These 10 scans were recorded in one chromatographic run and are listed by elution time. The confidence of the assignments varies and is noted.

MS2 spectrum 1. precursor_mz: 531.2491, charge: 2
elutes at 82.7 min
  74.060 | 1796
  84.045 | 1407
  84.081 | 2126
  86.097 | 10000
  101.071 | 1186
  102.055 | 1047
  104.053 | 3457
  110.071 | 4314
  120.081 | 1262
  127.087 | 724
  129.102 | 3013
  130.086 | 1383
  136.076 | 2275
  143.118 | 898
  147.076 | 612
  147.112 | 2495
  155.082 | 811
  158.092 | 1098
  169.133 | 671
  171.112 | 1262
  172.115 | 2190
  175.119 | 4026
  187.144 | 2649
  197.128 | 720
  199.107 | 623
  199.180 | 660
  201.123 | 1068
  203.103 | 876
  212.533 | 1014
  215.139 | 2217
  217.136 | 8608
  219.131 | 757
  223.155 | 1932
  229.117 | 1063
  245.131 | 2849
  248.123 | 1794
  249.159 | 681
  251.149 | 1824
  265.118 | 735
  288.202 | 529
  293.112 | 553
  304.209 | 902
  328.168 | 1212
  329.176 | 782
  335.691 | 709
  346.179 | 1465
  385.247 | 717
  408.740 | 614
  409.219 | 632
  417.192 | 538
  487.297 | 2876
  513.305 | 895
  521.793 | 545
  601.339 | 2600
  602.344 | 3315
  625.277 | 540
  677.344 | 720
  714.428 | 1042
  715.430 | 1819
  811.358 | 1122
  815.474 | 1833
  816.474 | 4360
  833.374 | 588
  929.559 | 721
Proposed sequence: unidentified

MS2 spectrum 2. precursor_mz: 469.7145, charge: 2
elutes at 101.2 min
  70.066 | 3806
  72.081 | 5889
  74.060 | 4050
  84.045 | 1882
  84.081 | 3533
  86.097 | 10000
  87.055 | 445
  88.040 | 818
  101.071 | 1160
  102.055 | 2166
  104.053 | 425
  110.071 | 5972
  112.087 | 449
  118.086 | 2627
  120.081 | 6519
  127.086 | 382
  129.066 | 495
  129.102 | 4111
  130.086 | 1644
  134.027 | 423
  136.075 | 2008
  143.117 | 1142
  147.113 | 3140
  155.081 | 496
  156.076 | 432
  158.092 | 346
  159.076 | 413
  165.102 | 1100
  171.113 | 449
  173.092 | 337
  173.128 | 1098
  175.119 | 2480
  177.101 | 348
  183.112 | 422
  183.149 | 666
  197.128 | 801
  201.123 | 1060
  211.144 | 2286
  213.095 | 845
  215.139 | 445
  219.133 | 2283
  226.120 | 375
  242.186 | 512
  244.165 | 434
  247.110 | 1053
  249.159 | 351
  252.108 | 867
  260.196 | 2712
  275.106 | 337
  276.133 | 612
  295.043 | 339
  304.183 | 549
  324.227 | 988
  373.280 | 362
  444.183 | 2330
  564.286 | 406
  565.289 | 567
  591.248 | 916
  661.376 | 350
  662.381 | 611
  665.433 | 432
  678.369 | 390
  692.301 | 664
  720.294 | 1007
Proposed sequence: RGDDFETV [0.50]
Peak annotations: 72.081 -> immonium V, 74.060 -> immonium T, 84.045 -> immonium E-H2O, 88.040 -> immonium D, 102.055 -> immonium E, 112.087 -> immonium R-NH3, 118.086 -> y1, 120.081 -> immonium F, 201.123 -> y2-H2O, 219.133 -> y2, 444.183 -> b4, 591.248 -> b5, 692.301 -> a6, 720.294 -> b6

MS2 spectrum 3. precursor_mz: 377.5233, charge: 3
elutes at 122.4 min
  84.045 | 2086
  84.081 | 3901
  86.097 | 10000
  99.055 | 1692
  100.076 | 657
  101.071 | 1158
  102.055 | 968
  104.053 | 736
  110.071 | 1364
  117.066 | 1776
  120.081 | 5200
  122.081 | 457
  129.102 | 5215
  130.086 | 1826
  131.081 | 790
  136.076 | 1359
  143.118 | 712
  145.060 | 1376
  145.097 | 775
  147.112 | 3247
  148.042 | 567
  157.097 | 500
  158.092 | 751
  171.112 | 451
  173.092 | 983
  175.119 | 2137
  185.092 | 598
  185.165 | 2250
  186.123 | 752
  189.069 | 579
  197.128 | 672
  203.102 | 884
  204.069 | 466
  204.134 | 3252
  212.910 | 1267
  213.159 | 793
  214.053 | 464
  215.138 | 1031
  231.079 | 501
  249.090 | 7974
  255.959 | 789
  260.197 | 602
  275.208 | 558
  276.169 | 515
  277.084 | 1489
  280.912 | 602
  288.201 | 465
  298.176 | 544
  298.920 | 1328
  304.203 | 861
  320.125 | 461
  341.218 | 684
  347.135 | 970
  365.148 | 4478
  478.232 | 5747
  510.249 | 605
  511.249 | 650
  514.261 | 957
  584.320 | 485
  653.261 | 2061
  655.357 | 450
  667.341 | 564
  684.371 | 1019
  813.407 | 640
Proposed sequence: GSATEDFFKK selected as M+1 [0.85]
Peak annotations: 84.045 -> immonium E-H2O, 84.081 -> immonium K-NH3, 102.055 -> immonium E, 117.066 -> a2, 120.081 -> immonium F, 129.102 -> y1-H2O, 130.086 -> y1-NH3, 145.060 -> b2, 147.112 -> y1, 275.208 -> y2, 667.341 -> y5-NH3, 684.371 -> y5, 813.407 -> y6

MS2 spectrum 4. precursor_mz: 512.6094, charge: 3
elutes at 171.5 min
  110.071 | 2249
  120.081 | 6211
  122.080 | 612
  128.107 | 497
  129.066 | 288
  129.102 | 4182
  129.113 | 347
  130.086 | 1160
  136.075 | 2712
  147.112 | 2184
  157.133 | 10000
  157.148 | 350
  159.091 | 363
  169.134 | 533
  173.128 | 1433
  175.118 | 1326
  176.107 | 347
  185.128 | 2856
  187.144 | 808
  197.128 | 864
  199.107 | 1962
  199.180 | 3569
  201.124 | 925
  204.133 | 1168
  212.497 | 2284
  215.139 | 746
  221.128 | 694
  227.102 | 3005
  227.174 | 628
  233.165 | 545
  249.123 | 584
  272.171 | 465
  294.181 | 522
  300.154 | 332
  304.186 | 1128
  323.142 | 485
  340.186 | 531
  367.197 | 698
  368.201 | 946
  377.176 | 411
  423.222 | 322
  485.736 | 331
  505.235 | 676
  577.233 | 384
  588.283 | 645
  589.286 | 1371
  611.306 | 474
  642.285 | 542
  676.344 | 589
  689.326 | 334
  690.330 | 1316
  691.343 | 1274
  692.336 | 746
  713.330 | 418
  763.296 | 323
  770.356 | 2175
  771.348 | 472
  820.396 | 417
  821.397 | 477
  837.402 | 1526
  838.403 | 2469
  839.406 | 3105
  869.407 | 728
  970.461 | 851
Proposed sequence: LIPEITVGAHQSDR [0.98]
Peak annotations: 110.071 -> immonium H, 129.113 -> immonium R, 175.118 -> y1, 199.180 -> a2, 227.174 -> b2, 377.176 -> y3, 485.736 -> y9++, 505.235 -> y4, 713.330 -> y6, 770.356 -> y7, 970.461 -> y9

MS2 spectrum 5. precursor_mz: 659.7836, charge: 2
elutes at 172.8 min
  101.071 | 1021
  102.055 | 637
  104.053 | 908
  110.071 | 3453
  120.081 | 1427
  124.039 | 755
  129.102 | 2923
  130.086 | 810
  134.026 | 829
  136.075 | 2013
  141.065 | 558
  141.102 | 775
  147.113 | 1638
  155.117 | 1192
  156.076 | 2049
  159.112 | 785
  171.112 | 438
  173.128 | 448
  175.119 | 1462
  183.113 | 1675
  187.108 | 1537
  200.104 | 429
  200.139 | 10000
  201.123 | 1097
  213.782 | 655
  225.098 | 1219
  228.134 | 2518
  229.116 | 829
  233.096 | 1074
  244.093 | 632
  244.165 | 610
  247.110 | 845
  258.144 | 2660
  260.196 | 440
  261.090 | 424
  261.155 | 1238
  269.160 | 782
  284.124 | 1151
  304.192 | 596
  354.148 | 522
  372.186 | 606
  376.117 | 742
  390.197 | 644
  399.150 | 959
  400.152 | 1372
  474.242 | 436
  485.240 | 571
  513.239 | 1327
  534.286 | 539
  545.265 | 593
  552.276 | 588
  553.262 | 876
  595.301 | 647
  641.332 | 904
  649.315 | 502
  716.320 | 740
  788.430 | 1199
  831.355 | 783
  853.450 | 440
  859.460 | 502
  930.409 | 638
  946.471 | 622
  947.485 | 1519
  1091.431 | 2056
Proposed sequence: NIC[+58.0055]VDYYENK [0.99]
Peak annotations: 102.055 -> immonium E, 129.102 -> y1-H2O, 130.086 -> y1-NH3, 136.075 -> immonium Y, 147.113 -> y1, 200.139 -> a2, 228.134 -> b2, 261.155 -> y2, 372.186 -> y3-H2O, 376.117 -> int. C[+58.0055]VD, 390.197 -> y3, 553.262 -> y4, 716.320 -> y5, 831.355 -> y6, 930.409 -> y7, 1091.431 -> y8

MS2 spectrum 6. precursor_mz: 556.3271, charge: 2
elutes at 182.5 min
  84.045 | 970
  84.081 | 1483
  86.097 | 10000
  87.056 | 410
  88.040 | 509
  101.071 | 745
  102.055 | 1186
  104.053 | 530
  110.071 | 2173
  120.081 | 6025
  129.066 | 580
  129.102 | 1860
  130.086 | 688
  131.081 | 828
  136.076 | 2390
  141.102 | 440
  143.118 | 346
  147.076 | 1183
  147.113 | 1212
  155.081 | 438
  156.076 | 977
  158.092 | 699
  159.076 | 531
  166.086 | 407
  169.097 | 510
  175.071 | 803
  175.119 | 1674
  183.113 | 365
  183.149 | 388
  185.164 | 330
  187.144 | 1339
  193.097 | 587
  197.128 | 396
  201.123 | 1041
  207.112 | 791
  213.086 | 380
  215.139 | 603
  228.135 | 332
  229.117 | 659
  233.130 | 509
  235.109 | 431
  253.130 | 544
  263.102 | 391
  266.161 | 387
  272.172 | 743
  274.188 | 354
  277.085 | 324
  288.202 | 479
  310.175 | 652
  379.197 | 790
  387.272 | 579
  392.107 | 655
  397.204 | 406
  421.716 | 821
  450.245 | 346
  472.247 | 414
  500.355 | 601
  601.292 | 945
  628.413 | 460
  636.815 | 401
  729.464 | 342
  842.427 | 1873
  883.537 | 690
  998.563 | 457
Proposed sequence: IDGPTQILVR [0.99]
Peak annotations: 84.045 -> immonium Q-NH3, 86.097 -> immonium L/I, 88.040 -> immonium D, 101.071 -> immonium Q, 158.092 -> y1-NH3, 175.119 -> y1, 201.123 -> a2, 229.117 -> b2, 274.188 -> y2, 387.272 -> y3, 500.355 -> y4, 628.413 -> y5, 729.464 -> y6, 883.537 -> y8, 998.563 -> y9

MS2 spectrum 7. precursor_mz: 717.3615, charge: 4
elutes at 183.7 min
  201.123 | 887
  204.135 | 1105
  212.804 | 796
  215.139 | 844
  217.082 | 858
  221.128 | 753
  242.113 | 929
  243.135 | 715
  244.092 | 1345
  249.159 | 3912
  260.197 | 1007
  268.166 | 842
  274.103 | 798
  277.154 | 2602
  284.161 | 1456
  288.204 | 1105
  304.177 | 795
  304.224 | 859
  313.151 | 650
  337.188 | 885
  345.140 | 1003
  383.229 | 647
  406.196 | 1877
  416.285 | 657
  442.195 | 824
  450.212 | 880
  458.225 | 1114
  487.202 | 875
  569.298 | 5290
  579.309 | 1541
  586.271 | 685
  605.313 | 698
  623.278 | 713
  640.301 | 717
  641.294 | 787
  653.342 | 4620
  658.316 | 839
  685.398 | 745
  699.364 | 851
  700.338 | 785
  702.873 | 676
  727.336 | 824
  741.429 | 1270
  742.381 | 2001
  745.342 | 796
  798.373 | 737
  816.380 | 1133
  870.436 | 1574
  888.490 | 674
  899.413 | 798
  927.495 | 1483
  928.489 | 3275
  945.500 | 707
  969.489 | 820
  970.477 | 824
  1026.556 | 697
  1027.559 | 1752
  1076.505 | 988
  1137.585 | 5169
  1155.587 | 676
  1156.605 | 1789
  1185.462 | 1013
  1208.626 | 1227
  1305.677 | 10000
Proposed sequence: QKGDASASATAGDTLSVPAPAVQHEESLK selected as M+1 [0.90]
Peak annotations: 201.123 -> int. LS, 215.139 -> int. TL, 217.082 -> int. DT, 242.113 -> b5-NH3++, 244.092 -> int. GDA, 260.197 -> y2, 268.166 -> int. VPA, 274.103 -> int. DAS, 284.161 -> int. SVP, 337.188 -> int. PAPA, 345.140 -> int. DASA, 450.212 -> b10-H2O++, 569.298 -> y10++, 605.313 -> y5, 640.301 -> b7-H2O, 641.294 -> b7-NH3, 653.342 -> y12++, 658.316 -> b7, 702.873 -> y13++, 727.336 -> b8-H2O, 742.381 -> y6, 745.342 -> b8, 798.373 -> b9-H2O, 816.380 -> b9, 870.436 -> y7, 899.413 -> b10-H2O, 969.489 -> y8, 970.477 -> b11-H2O, 1137.585 -> y10, 1208.626 -> y11, 1305.677 -> y12

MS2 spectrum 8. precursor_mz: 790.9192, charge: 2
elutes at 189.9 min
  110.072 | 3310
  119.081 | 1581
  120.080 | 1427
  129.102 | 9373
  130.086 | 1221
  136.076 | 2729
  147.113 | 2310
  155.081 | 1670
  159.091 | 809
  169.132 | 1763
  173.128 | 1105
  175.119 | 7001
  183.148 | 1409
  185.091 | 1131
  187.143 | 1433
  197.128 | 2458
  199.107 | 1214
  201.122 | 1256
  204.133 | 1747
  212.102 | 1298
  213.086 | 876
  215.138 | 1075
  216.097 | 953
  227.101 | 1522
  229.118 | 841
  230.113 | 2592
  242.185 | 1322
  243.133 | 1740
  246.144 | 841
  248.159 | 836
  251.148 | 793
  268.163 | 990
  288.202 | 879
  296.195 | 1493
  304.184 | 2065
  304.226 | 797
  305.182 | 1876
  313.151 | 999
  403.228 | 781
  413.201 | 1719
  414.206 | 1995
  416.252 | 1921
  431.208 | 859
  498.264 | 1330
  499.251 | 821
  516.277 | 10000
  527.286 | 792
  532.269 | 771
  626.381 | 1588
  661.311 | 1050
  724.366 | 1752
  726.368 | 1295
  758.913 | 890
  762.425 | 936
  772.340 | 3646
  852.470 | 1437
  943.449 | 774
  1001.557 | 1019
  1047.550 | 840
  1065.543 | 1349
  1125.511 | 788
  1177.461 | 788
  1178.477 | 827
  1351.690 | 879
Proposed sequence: KLTLDTM[+15.9949]FVPNTGK [0.99]
Peak annotations: 120.080 -> immonium F, 129.102 -> y1-H2O, 130.086 -> y1-NH3, 147.113 -> y1, 204.133 -> y2, 242.185 -> b2, 305.182 -> y3, 313.151 -> int. PNT, 498.264 -> y5-H2O, 499.251 -> y5-NH3, 516.277 -> y5, 762.425 -> y7, 1047.550 -> b9-H2O, 1125.511 -> y10

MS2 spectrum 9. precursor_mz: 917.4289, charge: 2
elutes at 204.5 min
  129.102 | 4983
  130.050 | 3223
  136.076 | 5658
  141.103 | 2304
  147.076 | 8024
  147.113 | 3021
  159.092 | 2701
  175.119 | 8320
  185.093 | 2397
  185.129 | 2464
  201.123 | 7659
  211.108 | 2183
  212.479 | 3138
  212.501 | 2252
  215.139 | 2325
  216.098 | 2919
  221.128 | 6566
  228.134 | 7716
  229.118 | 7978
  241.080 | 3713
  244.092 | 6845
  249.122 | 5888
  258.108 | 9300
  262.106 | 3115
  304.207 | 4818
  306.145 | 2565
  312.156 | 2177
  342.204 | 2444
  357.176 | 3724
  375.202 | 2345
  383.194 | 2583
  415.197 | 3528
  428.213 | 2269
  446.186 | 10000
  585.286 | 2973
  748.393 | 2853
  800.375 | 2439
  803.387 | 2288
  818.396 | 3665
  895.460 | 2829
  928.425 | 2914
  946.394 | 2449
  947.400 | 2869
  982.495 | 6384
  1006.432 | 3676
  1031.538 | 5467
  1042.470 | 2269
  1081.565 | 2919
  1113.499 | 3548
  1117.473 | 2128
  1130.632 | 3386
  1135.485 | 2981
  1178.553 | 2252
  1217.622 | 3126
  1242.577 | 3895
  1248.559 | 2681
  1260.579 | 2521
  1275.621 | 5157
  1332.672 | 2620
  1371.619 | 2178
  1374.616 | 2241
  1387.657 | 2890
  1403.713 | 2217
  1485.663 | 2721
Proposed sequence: SNAHYNLQNAFNLAEQ [0.90]
Peak annotations: 130.050 -> y1-NH3, 136.076 -> immonium Y, 147.076 -> y1, 258.108 -> y2-H2O, 800.375 -> b7, 928.425 -> b8, 1042.470 -> b9, 1113.499 -> b10, 1260.579 -> b11, 1374.616 -> b12

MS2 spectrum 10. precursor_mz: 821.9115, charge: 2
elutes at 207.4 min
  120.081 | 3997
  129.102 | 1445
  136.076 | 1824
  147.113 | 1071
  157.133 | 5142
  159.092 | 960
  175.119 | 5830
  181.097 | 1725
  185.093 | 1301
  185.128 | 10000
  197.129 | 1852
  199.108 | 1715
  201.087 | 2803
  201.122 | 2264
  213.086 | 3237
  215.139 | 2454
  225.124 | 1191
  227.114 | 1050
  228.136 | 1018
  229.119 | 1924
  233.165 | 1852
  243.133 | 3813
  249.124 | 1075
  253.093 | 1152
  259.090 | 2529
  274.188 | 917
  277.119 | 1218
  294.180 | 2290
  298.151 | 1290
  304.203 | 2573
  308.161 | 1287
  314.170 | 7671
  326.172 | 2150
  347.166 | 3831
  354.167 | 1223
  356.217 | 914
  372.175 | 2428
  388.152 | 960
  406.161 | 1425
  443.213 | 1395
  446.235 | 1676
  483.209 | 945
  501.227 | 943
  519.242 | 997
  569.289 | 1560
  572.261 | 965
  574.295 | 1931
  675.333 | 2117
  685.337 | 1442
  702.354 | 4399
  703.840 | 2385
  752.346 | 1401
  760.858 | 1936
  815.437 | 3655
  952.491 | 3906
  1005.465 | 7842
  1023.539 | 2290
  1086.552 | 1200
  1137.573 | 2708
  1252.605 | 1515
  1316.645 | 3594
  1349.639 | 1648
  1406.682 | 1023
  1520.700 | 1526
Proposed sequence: DPLPTLPLGC[+58.0055]SSEVR selected as M+1 [0.65]
Peak annotations: 175.119 -> y1, 185.093 -> a2, 213.086 -> b2, 274.188 -> y2, 308.161 -> b3-H2O, 326.172 -> b3, 1005.465 -> y9, 1316.645 -> y12

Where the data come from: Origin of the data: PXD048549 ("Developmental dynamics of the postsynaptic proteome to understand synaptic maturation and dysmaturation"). The study covers Callithrix jacchus and Mus musculus. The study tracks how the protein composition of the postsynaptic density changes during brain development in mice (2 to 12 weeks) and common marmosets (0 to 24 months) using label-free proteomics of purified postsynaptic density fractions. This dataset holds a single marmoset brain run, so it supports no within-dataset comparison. Postsynaptic density purified by differential and sucrose gradient centrifugation; reduction, carboxymethylation, desalting, trypsin digestion; nano-LC C18 250 min gradient on Q Exactive HF-X, positive mode, top-10 data-dependent acquisition, label-free quantification. Sample conditions: health: normal; time: adult; extract: postsynaptic density fraction. For digestion, trypsin was used. MS instrument: Q Exactive HF-X | fragmentation: HCD.